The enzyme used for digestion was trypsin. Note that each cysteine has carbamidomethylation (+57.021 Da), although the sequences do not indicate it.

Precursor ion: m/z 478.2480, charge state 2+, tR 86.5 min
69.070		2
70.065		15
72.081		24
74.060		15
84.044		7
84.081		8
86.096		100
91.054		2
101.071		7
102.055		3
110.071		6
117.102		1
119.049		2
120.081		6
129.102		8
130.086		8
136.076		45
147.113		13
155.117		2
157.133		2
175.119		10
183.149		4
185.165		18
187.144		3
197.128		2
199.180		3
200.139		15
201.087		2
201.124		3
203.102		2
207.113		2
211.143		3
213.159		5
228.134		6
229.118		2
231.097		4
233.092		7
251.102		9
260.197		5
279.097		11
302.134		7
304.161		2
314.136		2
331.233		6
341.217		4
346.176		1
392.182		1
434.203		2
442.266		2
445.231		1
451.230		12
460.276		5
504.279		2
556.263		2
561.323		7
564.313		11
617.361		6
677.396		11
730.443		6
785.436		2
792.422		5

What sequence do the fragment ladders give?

Precursor: m/z 478.2480; charge: 2+; neutral mass: 954.481 Da.

y series, reading in from the C-terminus, initial value water plus a proton (19.018):
y1 175.119: +156.101 = R
y2 304.161: +129.042 = E
y3 451.230: +147.069 = F
y4 564.313: +113.083 = L/I
y5 677.396: +113.083 = L/I
y6 792.422: +115.026 = D
Gap from the last y ion to MH+: 163.07 = Y

b series, reading in from the N-terminus, initial value a proton (1.007):
b2 279.097: +278.090 = a gap that could be D + Y, or F + M, or M + M(+15.99)
b3 392.182: +113.085 = L/I

The spectrum matches YDLLFER, whose calculated mass is 954.481 Da. The mass differences alone cannot distinguish L from I.

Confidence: 0.99
Ions assigned: 175.119: y1 | 304.161: y2 | 451.230: y3 | 564.313: y4 | 677.396: y5 | 792.422: y6 | 279.097: b2 | 392.182: b3 | 434.203: y3-NH3 | 251.102: a2 | 201.124: DL-CO internal | 229.118: DL internal | 84.044: immonium E-H2O | 86.096: immonium L/I | 102.055: immonium E | 120.081: immonium F | 136.076: immonium Y